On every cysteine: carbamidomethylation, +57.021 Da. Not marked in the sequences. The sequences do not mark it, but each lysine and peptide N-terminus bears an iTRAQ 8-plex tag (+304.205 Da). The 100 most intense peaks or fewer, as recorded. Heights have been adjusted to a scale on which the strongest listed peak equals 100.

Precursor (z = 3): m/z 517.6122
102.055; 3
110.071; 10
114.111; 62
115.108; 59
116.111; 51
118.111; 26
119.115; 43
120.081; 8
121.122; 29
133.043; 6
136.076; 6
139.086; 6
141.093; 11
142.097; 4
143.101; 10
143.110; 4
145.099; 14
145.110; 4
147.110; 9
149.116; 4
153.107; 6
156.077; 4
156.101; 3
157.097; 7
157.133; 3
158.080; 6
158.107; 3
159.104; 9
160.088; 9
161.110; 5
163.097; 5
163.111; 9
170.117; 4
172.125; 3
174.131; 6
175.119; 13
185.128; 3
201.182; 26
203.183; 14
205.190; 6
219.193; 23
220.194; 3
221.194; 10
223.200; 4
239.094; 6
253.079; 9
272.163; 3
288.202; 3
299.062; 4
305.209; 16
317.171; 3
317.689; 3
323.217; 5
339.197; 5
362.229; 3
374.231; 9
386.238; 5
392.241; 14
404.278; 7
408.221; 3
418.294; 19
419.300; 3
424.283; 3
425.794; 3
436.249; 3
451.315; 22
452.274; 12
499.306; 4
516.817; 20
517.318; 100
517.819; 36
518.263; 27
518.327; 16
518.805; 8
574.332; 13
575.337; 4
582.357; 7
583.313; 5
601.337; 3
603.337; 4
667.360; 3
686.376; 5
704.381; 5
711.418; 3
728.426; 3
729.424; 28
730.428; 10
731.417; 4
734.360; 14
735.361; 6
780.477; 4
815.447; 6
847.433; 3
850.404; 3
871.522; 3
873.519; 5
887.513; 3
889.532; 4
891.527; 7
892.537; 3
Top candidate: SPGGTLCGLQTR
Assignment confidence: 90%
Mods: only the fixed ones
Molecular formula: C57[13C]7H111N20[15N]O21S
Monoisotopic mass: 1549.8189 Da
Matched intensity: 35%
Cleavages seen: 6 of 11
Protein: Vitelline membrane outer layer 1-like protein (C7M84_023579, A0A423U3F1)
Protein's organism: Penaeus vannamei
Precursor neutral mass: 1549.815 Da
Fragment matches: 175.119 y_1; 574.332 y_5; 734.360 y_6; 847.433 y_7; 392.241 b_1; 603.337 b_4; 704.381 b_5; 499.306 y_4-H2O; 686.376 b_5-H2O; 133.043 imm. C(cam); 305.209 tag ion; 114.111 tag reporter; 115.108 tag reporter; 116.111 tag reporter; 118.111 tag reporter; 119.115 tag reporter; 121.122 tag reporter; 575.337 y_5 13C; 735.361 y_6 13C

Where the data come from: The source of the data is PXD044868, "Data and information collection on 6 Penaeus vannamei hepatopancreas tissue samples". Sample source (organism): Penaeus vannamei. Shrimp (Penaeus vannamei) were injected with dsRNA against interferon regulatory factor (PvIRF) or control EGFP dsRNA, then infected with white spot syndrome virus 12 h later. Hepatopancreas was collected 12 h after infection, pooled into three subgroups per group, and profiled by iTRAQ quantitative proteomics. Recorded for this sample: material: hepatopancreas; treatment: white spot syndrome virus infection; time: 12 h post infection. Protease for the digest: trypsin. Spectra from Q Exactive HF.